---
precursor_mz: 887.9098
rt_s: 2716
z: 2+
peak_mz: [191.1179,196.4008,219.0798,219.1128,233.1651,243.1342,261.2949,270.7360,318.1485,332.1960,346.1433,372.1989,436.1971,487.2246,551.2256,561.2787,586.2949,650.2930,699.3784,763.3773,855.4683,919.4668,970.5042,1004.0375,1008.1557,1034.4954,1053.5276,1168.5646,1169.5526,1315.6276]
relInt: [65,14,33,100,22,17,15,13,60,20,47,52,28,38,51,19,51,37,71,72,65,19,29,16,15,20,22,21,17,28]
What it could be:
1. AFIFDM(ox)DGVLVDNM(ox)R, confident
Modifications: oxidation on M6 and oxidation on M14; Error: -0.9 ppm; Backbone bonds with an ion: 8 of 14; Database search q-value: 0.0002; Protein: Hydrolase, haloacid dehalogenase-like family (CT0014, Q8KGF4); Location: 11-25; Taxon: Chlorobaculum tepidum; Observed mass: 1773.805 Da
Explained peaks: 191.1179 -> a2 | 219.1128 -> b2 | 332.1960 -> b3 | 372.1989 -> y3-64 | 436.1971 -> y3 | 487.2246 -> y4-64 | 551.2256 -> y4 | 586.2949 -> y5-64 | 650.2930 -> y5 | 699.3784 -> y6-64 | 763.3773 -> y6 | 855.4683 -> y8-64 | 919.4668 -> y8 | 1034.4954 -> y9

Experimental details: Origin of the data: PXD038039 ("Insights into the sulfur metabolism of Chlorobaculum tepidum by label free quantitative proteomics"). Organism: Chlorobaculum tepidum TLS. Sample conditions: material: extracellular sulfur globules; time: 40 hours post incubation. Proteins were proteolysed with trypsin. Fragmentation was carried out by HCD.